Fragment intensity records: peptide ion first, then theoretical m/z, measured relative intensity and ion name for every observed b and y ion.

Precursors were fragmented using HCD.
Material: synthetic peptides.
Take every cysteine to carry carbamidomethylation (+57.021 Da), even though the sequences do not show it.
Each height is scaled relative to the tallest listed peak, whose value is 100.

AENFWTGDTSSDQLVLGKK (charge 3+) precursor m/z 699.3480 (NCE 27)
peak(147.113, 20.5) (y1)
peak(201.087, 44.5) (b2)
peak(315.130, 32.4) (b3)
peak(332.229, 10.1) (y3)
peak(445.313, 14.9) (y4)
peak(462.198, 12.6) (b4)
peak(544.382, 7.9) (y5)
peak(588.335, 13.7) (y11++)
peak(645.849, 8.9) (y12++)
peak(674.359, 39.1) (y13++)
peak(724.883, 82.6) (y14++)
peak(785.524, 13.0) (y7)
peak(817.923, 100.0) (y15++)
peak(891.457, 35.8) (y16++)
peak(948.479, 59.4) (y17++)
peak(987.583, 8.3) (y9)
peak(1347.711, 7.8) (y13)
peak(1448.759, 6.3) (y14)

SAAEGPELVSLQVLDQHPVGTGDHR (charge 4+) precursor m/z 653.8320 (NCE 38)
peak(159.076, 27.1) (b2)
peak(175.119, 26.6) (y1)
peak(230.114, 11.8) (b3)
peak(312.178, 100.0) (y2)
peak(359.156, 4.8) (b4)
peak(416.178, 3.0) (b5)
peak(419.712, 5.5) (y8++)
peak(427.205, 2.7) (y3)
peak(484.226, 3.4) (y4)
peak(488.241, 8.0) (y9++)
peak(552.271, 5.0) (y10++)
peak(585.274, 3.4) (y5)
peak(609.784, 6.3) (y11++)
peak(642.273, 18.2) (b7)
peak(642.295, 18.2) (y6)
peak(666.326, 17.5) (y12++)
peak(715.860, 11.8) (y13++)
peak(741.364, 6.5) (y7)
peak(755.357, 10.0) (b8)
peak(779.890, 5.1) (y14++)
peak(836.432, 7.1) (y15++)
peak(838.417, 63.4) (y8)
peak(854.425, 4.4) (b9)
peak(879.948, 6.3) (y16++)
peak(929.482, 3.3) (y17++)
peak(941.457, 3.1) (b10)
peak(975.476, 7.8) (y9)
peak(1103.534, 2.6) (y10)
peak(1218.561, 5.7) (y11)
peak(1331.645, 4.4) (y12)

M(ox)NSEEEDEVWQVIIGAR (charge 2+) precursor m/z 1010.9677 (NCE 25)
peak(175.119, 13.8) (y1)
peak(246.156, 6.6) (y2)
peak(262.086, 35.8) (b2)
peak(303.178, 100.0) (y3)
peak(349.118, 15.0) (b3)
peak(416.262, 61.1) (y4)
peak(478.160, 14.7) (b4)
peak(529.346, 73.7) (y5)
peak(607.203, 15.8) (b5)
peak(628.414, 34.7) (y6)
peak(736.245, 10.1) (b6)
peak(756.473, 43.0) (y7)
peak(836.912, 0.4) (y14++)
peak(851.272, 9.6) (b7)
peak(880.429, 0.5) (y15++)
peak(937.450, 0.4) (y16++)
peak(942.552, 90.3) (y8)
peak(980.315, 14.9) (b8)
peak(1041.620, 26.5) (y9)
peak(1079.383, 23.0) (b9)
peak(1170.663, 14.2) (y10)
peak(1265.463, 8.2) (b10)
peak(1285.690, 23.7) (y11)
peak(1393.521, 7.0) (b11)
peak(1414.733, 18.4) (y12)
peak(1492.590, 13.4) (b12)
peak(1543.775, 18.2) (y13)
peak(1605.674, 8.4) (b13)
peak(1672.818, 9.4) (y14)
peak(1718.758, 5.6) (b14)
peak(1759.850, 8.5) (y15)
peak(1775.779, 0.4) (b15)
peak(1846.816, 0.9) (b16)
peak(1873.893, 0.4) (y16)

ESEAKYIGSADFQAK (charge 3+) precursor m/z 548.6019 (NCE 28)
peak(147.113, 27.5) (y1)
peak(217.082, 5.5) (b2)
peak(218.150, 9.0) (y2)
peak(340.174, 9.4) (y6++)
peak(346.208, 9.4) (y3)
peak(383.690, 6.2) (y7++)
peak(468.743, 6.0) (y9++)
peak(493.277, 42.3) (y4)
peak(545.257, 10.8) (b5)
peak(608.304, 100.0) (y5)
peak(614.322, 18.5) (y11++)
peak(649.841, 25.2) (y12++)
peak(679.341, 59.4) (y6)
peak(714.362, 22.2) (y13++)
peak(757.878, 11.2) (y14++)
peak(766.373, 64.8) (y7)
peak(823.394, 86.6) (y8)
peak(936.479, 11.7) (y9)
peak(1099.542, 6.8) (y10)

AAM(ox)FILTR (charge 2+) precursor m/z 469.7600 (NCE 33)
peak(143.081, 21.3) (b2)
peak(175.119, 17.3) (y1)
peak(276.167, 15.6) (y2)
peak(290.117, 18.8) (b3)
peak(389.251, 50.2) (y3)
peak(398.723, 9.8) (y6++)
peak(434.241, 3.4) (y7++)
peak(437.185, 3.9) (b4)
peak(502.335, 53.1) (y4)
peak(649.403, 100.0) (y5)
peak(796.439, 18.3) (y6)
peak(867.476, 2.2) (y7)

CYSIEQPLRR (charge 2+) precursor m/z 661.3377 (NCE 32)
peak(175.119, 100.0) (y1)
peak(324.101, 56.6) (b2)
peak(335.211, 30.2) (y5++)
peak(411.133, 52.6) (b3)
peak(456.275, 12.2) (y7++)
peak(499.791, 15.9) (y8++)
peak(541.357, 20.0) (y4)
peak(574.282, 11.2) (b9++)
peak(581.322, 13.1) (y9++)
peak(669.415, 29.2) (y5)
peak(798.458, 18.9) (y6)
peak(998.574, 14.7) (y8)
peak(1147.556, 44.3) (b9)